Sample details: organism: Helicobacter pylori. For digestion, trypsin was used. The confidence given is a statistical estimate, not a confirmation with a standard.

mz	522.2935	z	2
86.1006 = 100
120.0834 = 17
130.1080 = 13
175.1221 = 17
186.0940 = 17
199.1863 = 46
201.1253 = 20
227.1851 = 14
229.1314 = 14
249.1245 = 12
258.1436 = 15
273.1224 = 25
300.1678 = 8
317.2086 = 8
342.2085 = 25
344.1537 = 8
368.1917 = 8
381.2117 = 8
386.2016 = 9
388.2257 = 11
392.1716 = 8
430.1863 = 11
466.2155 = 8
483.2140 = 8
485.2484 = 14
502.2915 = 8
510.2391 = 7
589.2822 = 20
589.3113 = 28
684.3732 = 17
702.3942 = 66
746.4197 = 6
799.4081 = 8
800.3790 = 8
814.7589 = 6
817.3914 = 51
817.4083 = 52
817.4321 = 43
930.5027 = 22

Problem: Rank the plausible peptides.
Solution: IIDLSNAAAR
Posterior probability: 99%

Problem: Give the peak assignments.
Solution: 175.12 = y1 | 229.13 = y2-NH3 | 273.12 = int. SNA | 300.17 = y3-NH3 | 342.21 = b3 | 388.23 = y4 | 485.25 = y5-NH3 | 589.31 = y6 | 684.37 = y7-H2O | 702.39 = y7 | 799.41 = y8-H2O | 800.38 = y8-NH3 | 817.41 = y8 | 930.50 = y9

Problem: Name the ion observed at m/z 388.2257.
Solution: Identity of m/z 388.2257: y4 - the last 4 residues (AAAR), charge 1+.

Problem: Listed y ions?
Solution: y1, y4, y6, y7, y8 and y9.

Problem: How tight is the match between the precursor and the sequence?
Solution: Theory gives m/z 522.2958; the error is then -4.5 ppm.

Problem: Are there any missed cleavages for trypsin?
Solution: Count: 0.